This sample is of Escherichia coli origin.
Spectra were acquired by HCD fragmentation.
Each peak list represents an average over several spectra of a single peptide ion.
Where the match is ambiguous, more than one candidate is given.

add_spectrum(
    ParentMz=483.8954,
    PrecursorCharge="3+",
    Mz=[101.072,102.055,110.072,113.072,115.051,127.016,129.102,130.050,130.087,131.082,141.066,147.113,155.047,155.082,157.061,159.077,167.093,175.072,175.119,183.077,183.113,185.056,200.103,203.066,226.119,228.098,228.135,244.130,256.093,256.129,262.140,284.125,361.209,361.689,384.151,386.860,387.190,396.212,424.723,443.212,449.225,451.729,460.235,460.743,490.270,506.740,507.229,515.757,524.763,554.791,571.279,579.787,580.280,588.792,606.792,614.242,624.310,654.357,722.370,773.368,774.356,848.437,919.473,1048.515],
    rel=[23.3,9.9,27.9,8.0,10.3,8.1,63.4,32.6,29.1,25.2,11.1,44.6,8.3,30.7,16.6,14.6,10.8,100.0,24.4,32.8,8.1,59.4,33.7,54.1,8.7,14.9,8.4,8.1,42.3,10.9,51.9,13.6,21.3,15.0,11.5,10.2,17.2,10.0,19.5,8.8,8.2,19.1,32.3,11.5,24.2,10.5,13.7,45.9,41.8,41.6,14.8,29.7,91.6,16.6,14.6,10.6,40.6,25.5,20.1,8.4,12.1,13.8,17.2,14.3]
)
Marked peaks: y1+ (147.113), y2+ (262.140), y3+ (361.209), y5+ (654.357), y6++ (396.212), y7+ (848.437), y7++ (424.723), y8+ (919.473), y9+ (1048.515), y9++ (524.763), y10++ (588.792), y11++ (624.310), b2+ (203.066), y1-H2O+ (129.102), y1-NH3+ (130.087), y2-H2O+ (244.130), y8-NH3++ (451.729), y9-H2O++ (515.757), y10-H2O++ (579.787), y10-NH3++ (580.280), b2-H2O+ (185.056), b3-H2O+ (256.093), b4-H2O+ (384.151), a2+ (175.072), internal-SA-CO (131.082), internal-SA-H2O (141.066), internal-SA (159.077), internal-AQ (200.103), imm(Q) (101.072), imm(E) (102.055), imm(H) (110.072)
Shortlist:
1. DSAQEAGHH(cam)VVDK (confidence 0.95)
Theoretical neutral mass: 1448.6644 Da
Matched intensity: 66%
Protein: Molybdenum cofactor biosynthesis protein B (moaB, P0AEZ9)
Residues: 35-47
Organism: Escherichia coli
Residues the ladder does not order: D1-S2, H9-V10